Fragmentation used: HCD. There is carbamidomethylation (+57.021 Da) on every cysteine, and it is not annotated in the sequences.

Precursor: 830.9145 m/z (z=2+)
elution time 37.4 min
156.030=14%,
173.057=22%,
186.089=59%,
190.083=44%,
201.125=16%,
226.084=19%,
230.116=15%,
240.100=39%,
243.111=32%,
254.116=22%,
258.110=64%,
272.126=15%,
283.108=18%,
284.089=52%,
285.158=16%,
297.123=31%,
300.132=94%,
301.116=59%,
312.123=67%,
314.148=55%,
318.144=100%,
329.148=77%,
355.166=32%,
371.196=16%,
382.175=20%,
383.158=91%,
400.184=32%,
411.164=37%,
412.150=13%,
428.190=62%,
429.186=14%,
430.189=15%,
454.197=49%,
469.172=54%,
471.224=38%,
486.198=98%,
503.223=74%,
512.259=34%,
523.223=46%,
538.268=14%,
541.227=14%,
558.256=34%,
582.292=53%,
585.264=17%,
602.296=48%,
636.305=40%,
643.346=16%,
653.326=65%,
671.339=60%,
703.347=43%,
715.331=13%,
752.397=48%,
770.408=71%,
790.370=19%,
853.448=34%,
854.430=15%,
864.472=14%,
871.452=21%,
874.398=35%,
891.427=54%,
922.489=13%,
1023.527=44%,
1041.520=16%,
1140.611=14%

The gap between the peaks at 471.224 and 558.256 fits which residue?
The observed gap, 87.032, agrees with the residue mass of serine (S), 87.032.

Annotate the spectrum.
190.083  y2
318.144  y3
503.223  y5
602.296  y6
703.347  y7
790.370  y8
891.427  y9
258.110  b2
329.148  b3
400.184  b4
471.224  b5
558.256  b6
671.339  b7
770.408  b8
871.452  b9
173.057  y2-NH3
300.132  y3-H2O
301.116  y3-NH3
428.190  y4-H2O
486.198  y5-NH3
585.264  y6-NH3
874.398  y9-NH3
240.100  b2-H2O
312.123  b3-NH3
382.175  b4-H2O
383.158  b4-NH3
454.197  b5-NH3
541.227  b6-NH3
653.326  b7-H2O
752.397  b8-H2O
853.448  b9-H2O
854.430  b9-NH3
1041.520  b11-H2O
1140.611  b12-H2O
230.116  a2
643.346  a7
186.089  int GQ
201.125  int SL
243.111  int QN
254.116  int EAA-H2O
272.126  int EAA
285.158  int VGQ
314.148  int GQQ

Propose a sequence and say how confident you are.
QEAAASLVTSTVGQQNG (confidence 99%)